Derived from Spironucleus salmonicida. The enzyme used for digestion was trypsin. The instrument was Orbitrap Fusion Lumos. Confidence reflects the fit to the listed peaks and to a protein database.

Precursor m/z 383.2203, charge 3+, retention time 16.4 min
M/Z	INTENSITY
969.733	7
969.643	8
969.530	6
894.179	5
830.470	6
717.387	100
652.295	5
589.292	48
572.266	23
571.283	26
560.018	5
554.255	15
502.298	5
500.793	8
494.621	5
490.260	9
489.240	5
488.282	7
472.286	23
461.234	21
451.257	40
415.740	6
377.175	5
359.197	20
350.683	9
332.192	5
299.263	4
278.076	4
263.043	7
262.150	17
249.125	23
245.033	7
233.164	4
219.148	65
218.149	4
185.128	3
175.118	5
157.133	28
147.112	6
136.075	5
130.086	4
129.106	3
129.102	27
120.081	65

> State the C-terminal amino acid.
K (lysine).

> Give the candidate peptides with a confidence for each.
FVAIKQENAK - very high, 99%

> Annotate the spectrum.
147.11: y1; 218.15: y2; 332.19: y3; 461.23: y4; 589.29: y5; 717.39: y6; 359.20: y6++; 830.47: y7; 415.74: y7++; 451.26: y8++; 500.79: y9++; 129.10: y1-H2O; 130.09: y1-NH3; 571.28: y5-H2O; 572.27: y5-NH3; 350.68: y6-NH3++; 219.15: a2; 157.13: int. AI-CO; 185.13: int. AI; 120.08: F immonium

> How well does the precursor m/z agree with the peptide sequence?
Theoretical m/z 383.2205; mass error -0.6 ppm.

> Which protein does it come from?
Transmembrane protein (SS50377_13914, V6LMT0), residues 219 to 228 (not unique: other genes encoding it, 1).